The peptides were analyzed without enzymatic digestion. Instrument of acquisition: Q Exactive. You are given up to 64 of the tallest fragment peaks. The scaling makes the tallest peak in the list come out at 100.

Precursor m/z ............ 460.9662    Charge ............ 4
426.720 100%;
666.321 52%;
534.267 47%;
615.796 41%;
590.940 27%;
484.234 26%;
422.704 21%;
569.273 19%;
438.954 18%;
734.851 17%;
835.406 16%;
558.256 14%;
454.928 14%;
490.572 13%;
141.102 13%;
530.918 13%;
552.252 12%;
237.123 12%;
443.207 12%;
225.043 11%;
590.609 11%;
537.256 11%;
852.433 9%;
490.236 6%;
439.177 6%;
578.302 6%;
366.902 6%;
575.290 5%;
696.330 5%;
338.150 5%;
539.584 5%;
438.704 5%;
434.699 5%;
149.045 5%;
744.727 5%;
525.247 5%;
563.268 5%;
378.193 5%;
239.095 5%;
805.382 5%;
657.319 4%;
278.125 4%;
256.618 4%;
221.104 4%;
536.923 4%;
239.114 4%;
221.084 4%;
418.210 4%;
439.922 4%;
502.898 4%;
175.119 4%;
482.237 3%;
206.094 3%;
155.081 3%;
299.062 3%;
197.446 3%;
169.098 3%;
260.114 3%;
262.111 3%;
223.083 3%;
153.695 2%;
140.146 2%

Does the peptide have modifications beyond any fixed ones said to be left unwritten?
Yes, list oxidation on M4.

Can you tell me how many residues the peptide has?
The peptide is 16 residues long.

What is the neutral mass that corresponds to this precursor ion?
1839.836 Da, found by subtracting 1.00728 from the m/z and multiplying the difference by 4.

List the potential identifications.
APGM(+15.99)HTYSQPYSSRSR, probability 0.99

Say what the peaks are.
141.102: a2, 155.081: PG internal, 169.098: b2, 175.119: y1, 221.104: HT-H2O internal, 239.114: HT internal, 378.193: y6++, 418.210: y7-NH3++, 426.720: y7++, 439.177: PGM(+15.99)H internal, 443.207: y15++++, 482.237: y8-NH3++, 490.236: y12+++, 534.267: y9++, 558.256: y14+++, 575.290: y5-NH3, 590.609: y15+++, 615.796: y10++, 657.319: y11-H2O++, 666.321: y11++, 734.851: y12++, 835.406: y7-NH3, 852.433: y7